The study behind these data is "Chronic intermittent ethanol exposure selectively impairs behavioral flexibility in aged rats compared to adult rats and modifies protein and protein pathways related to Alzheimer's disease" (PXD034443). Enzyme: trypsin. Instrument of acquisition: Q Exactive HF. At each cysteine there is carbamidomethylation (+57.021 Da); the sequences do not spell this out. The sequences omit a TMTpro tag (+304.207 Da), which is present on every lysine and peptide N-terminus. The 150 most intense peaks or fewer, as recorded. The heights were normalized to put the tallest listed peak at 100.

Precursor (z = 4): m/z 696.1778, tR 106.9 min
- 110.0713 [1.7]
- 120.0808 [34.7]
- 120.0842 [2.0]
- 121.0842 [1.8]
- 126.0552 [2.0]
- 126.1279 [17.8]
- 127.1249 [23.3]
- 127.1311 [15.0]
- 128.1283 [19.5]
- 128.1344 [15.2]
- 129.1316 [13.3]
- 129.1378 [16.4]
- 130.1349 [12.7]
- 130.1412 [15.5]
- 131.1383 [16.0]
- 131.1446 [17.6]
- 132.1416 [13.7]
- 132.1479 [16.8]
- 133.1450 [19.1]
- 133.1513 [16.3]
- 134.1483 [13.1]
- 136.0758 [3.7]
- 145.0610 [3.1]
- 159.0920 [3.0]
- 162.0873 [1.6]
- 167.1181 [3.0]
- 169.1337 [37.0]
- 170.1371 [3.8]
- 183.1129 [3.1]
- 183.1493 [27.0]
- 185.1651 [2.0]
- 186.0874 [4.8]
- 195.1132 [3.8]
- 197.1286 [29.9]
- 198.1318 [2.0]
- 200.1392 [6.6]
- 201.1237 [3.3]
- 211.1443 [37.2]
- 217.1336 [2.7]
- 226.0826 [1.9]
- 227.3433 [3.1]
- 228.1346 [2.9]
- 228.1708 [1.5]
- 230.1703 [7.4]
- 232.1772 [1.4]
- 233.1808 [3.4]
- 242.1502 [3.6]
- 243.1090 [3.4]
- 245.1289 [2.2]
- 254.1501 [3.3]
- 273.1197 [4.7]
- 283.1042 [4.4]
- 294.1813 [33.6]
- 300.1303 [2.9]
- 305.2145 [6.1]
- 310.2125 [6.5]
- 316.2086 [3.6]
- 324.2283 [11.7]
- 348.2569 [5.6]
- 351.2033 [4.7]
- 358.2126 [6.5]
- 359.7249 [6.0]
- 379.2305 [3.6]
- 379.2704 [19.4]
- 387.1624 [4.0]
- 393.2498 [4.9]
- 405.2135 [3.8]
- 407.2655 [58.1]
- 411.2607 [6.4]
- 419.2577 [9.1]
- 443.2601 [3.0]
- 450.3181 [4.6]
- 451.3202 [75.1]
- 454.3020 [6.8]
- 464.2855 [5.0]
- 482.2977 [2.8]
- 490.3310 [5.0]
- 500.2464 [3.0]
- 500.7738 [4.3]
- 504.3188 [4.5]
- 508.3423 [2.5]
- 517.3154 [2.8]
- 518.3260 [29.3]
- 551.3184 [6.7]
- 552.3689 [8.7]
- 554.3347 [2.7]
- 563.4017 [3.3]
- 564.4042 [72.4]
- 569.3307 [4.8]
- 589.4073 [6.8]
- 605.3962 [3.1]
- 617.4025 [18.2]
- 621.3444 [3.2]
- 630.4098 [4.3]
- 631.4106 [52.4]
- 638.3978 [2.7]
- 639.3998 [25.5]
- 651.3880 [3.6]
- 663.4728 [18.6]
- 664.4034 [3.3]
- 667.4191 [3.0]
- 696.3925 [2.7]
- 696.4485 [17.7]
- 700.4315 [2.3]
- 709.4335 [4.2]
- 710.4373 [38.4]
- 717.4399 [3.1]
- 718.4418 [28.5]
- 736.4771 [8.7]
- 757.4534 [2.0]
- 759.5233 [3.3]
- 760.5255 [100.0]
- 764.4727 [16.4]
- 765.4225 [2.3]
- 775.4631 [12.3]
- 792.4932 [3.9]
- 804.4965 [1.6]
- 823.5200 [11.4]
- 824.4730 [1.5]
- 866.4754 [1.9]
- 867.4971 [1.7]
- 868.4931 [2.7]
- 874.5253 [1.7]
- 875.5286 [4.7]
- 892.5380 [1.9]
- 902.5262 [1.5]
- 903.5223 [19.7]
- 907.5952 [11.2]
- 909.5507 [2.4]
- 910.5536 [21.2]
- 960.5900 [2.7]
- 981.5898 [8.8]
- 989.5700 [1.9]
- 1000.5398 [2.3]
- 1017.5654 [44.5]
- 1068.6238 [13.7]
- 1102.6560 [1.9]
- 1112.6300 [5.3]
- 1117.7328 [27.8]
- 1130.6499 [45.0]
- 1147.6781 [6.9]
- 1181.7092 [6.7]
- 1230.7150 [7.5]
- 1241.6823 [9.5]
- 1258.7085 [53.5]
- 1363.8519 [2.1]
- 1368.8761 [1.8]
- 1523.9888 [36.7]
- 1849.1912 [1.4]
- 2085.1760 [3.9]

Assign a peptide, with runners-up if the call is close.
NVLSGQNLQPPVIPLFPVIK
How sure: 99%

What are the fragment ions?
y1 451.3202, y2 564.4042, y3 663.4728, y4 760.5255, y5 907.5952, y5²⁺ 454.3020, y7 1117.7328, y11 1523.9888, b1 419.2577, b2 518.3260, b3 631.4106, b4 718.4418, b5 775.4631, b6 903.5223, b7 1017.5654, b8 1130.6499, b9 1258.7085, b4-H2O 700.4315, b5-H2O 757.4534, b7-NH3 1000.5398, b8-H2O 1112.6300, b9-NH3 1241.6823, a2 490.3310, a6 875.5286, a7 989.5700, a8 1102.6560, a9 1230.7150, internal-SG 145.0610, internal-PP-CO 167.1181, internal-PV-CO 169.1337, internal-LS-H2O 183.1129, internal-IP-CO 183.1493, internal-GQ 186.0874, internal-PP 195.1132, internal-PV 197.1286, internal-NL-CO 200.1392, internal-LS 201.1237, internal-IP 211.1443, internal-FP-CO 217.1336, internal-NL 228.1346, internal-LQ 242.1502, internal-QN 243.1090, internal-FP 245.1289, internal-SGQ 273.1197, internal-PPV 294.1813, internal-GQN 300.1303, internal-PVI 310.2125, internal-IPL 324.2283, internal-PLF 358.2126, internal-SGQN 387.1624, internal-PPVI 407.2655, internal-PPVIP 504.3188, internal-PLFPV 554.3347, internal-PPVIPL 617.4025, internal-PVIPLF 667.4191, imm F 120.0808, tag ion 305.2145, reporter ion 126.1279, reporter ion 127.1249, reporter ion 127.1311, reporter ion 128.1283, reporter ion 128.1344, reporter ion 129.1316, reporter ion 129.1378, reporter ion 130.1349, reporter ion 130.1412, reporter ion 131.1383, reporter ion 131.1446, reporter ion 132.1416, reporter ion 132.1479, reporter ion 133.1450, reporter ion 133.1513, reporter ion 134.1483, imm F isotope 121.0842, internal-PV-CO isotope 170.1371, internal-PV isotope 198.1318

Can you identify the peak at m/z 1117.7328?
Ion y7 is the peak at m/z 1117.7328: the last 7 residues (PLFPVIK), charge 1+.

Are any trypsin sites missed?
Missed sites: 0.